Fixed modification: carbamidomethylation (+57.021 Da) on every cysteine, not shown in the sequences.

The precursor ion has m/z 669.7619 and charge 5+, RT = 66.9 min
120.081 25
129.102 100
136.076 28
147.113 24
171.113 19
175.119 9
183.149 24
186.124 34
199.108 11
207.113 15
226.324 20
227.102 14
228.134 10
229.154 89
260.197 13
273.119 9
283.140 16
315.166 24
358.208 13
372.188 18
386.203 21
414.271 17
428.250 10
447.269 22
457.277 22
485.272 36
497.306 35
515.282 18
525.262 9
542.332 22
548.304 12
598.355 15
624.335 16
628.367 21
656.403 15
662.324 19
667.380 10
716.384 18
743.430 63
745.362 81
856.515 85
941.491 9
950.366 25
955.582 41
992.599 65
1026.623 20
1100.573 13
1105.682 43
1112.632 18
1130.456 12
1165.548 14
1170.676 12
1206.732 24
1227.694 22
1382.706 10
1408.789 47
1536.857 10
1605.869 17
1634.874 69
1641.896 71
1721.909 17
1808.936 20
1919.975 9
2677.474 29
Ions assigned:
  129.102 y(1)-H2O
  147.113 y(1)
  260.197 y(2)
  447.269 b(8)(2+)
  992.599 b(9)
  1105.682 b(10)
  1206.732 b(11)
  1408.789 b(13)
  1536.857 b(14)
  1605.869 b(15)-H2O
  1634.874 y(14)
  1721.909 y(15)
  1808.936 y(16)
  1919.975 b(18)-NH3
Call: RRPTPATLVLTSDQSSPEVDEDRIPNPLLK (highly likely, 90%)
Calculated monoisotopic mass: 3343.7736 Da
Error: -0.1 ppm
Share of listed intensity explained: 28%
Bonds covered: 10 of 29
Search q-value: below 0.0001
Protein match: Protein phosphatase 1 regulatory subunit 1A (Ppp1r1a, P19103)
Neutral mass: 3343.773 Da
Residues the ladder does not order: R1-L8, S12-D13, P17-L28

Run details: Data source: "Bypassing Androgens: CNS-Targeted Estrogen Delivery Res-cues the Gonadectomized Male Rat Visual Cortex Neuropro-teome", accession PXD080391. The sample material stems from Rattus norvegicus. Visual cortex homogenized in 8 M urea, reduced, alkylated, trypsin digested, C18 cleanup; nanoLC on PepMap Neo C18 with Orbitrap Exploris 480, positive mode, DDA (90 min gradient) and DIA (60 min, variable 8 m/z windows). Sample conditions: strain: Brown Norway; material: visual cortex; treatment: orchiectomy. Proteins were cut into peptides with trypsin. The experiment used Orbitrap Exploris 480 as its mass spectrometer.